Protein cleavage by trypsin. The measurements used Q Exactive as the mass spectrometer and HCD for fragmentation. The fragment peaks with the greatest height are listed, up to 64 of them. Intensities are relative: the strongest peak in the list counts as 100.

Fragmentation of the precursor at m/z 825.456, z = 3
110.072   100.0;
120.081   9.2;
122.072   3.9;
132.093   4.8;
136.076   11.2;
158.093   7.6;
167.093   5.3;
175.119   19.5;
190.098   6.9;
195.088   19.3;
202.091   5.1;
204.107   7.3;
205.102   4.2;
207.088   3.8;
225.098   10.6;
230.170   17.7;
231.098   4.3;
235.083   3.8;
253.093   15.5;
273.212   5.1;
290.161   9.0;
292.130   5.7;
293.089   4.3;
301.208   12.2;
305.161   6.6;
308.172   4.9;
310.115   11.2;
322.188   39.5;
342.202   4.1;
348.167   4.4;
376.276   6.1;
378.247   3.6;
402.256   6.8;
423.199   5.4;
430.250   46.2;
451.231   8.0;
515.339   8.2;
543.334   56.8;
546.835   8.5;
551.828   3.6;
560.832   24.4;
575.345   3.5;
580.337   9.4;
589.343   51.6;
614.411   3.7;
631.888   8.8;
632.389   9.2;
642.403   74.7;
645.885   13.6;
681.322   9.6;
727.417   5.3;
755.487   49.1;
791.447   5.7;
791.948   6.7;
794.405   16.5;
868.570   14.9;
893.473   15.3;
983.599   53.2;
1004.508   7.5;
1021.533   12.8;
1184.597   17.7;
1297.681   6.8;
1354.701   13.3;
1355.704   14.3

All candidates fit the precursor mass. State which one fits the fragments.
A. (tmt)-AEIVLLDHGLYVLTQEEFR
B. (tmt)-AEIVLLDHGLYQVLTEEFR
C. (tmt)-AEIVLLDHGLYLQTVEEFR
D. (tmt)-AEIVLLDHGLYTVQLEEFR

B, (tmt)-AEIVLLDHGLYQVLTEEFR.

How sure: confident
Labelled peaks:
imm H: 110.07
b4: 642.40
b3: 543.33
b7: 983.60
b9²⁺: 589.34
b5: 755.49
b2: 430.25
y2: 322.19
b8²⁺: 560.83
y1: 175.12
internal HG: 195.09
whole tag: 230.17
y9: 1184.60
y6: 794.41
internal DH: 253.09
y7: 893.47
b6: 868.57
y11+i: 1355.70
b10²⁺: 645.89
y11: 1354.70
y8: 1021.53
b1: 301.21
imm Y: 136.08
internal DHG: 310.12
internal DH-CO: 225.10
y5: 681.32
b9-H2O²⁺: 580.34
imm F: 120.08
a3: 515.34
y3: 451.23
y1-NH3: 158.09
y8-NH3: 1004.51
a2: 402.26
y10: 1297.68
b12²⁺+i: 791.95
y2-NH3: 305.16
internal YQ: 292.13
b12²⁺: 791.45
internal LDHG: 423.20
internal HG-CO: 167.09
b11²⁺: 727.42
a1: 273.21
internal HGL: 308.17
internal TE: 231.10
internal EIV: 342.20
a4: 614.41
b8-H2O²⁺: 551.83